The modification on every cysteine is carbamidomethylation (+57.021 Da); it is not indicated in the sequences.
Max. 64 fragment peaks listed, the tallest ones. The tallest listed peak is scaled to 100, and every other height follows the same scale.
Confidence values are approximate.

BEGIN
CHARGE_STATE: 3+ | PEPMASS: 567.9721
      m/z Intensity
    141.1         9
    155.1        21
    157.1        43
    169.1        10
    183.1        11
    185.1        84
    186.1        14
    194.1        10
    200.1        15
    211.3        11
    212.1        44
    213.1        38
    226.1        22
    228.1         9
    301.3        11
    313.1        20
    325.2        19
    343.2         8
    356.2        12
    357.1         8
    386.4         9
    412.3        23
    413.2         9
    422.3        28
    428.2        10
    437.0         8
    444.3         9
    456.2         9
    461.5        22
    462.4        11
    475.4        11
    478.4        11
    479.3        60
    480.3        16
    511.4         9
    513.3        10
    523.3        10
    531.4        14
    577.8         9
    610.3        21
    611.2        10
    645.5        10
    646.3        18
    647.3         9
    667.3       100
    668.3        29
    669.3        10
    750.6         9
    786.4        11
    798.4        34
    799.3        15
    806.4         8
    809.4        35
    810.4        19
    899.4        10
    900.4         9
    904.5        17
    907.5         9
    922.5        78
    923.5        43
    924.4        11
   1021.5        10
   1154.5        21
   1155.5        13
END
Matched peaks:
155.1 → y1
212.1 → y2
325.2 → y3
422.3 → y4
479.3 → y5
610.3 → y6
667.3 → y7
798.4 → y8
899.4 → y9
1154.5 → y12
577.8 → y12++
646.3 → y13++
185.1 → b2
313.1 → b3
412.3 → b4
904.5 → b9
194.1 → y2-H2O
157.1 → a2
413.2 → b4 M+1
480.3 → y5 M+1
611.2 → y6 M+1
668.3 → y7 M+1
799.3 → y8 M+1
1155.5 → y12 M+1
Match: SPQVK[+8.0142]PASTMGMGPLGK[+8.0142], probability 99%
Chemical formula: C60[13C]12H124N16[15N]4O22S2
Mass error: +1.2 ppm
Intensity explained: 53%
Protein match: Treacle protein (TCOF1, Q13428)
Protein positions: 503-519
Order not fixed by the main ion series: S1-P2, P6-S8

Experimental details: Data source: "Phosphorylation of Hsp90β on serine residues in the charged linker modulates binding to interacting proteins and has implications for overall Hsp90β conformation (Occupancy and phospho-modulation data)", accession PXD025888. The biological source of the sample is Homo sapiens. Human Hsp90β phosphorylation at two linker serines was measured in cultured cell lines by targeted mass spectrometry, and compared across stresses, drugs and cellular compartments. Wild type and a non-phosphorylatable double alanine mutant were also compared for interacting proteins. Recorded on Orbitrap Fusion. MS2 resolution: low (0.5 m/z tolerance).